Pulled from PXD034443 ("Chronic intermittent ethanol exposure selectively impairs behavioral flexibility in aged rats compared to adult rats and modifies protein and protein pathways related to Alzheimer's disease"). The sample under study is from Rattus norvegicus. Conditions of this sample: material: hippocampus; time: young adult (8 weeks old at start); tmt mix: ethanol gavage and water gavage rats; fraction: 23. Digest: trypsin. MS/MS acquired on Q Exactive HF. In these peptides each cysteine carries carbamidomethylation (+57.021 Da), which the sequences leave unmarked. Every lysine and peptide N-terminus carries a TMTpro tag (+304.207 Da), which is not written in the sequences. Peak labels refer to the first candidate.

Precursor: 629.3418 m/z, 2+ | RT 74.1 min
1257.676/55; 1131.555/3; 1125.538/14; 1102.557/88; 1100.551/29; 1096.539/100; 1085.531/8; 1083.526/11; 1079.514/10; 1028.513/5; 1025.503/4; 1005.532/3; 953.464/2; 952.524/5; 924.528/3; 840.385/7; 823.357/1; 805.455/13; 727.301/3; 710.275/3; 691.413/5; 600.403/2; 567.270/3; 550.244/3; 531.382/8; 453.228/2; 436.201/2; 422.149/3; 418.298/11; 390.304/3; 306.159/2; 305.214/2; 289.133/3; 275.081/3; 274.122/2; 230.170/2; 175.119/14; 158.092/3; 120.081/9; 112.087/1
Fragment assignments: 112.087 (Imm-R-17), 120.081 (Imm-F), 158.092 (y1-17), 175.119 (y1), 289.133 (y2-17), 305.214 (intact tag), 306.159 (y2), 390.304 (a1), 418.298 (b1), 422.149 (internal CNF), 436.201 (y3-17), 453.228 (y3), 531.382 (b2), 550.244 (y4-17), 567.270 (y4), 691.413 (b3), 710.275 (y5-17), 727.301 (y5), 805.455 (b4), 823.357 (y6-17), 840.385 (y6), 924.528 (a5), 952.524 (b5), 1257.676 (p)
Shortlist:
1) LLCNFMR (prob. 99%)
Error: -0.3 ppm | Cleavages seen: 6 of 6 | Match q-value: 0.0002 | Precursor neutral mass: 1256.669 Da | Order not shown by the fragments: none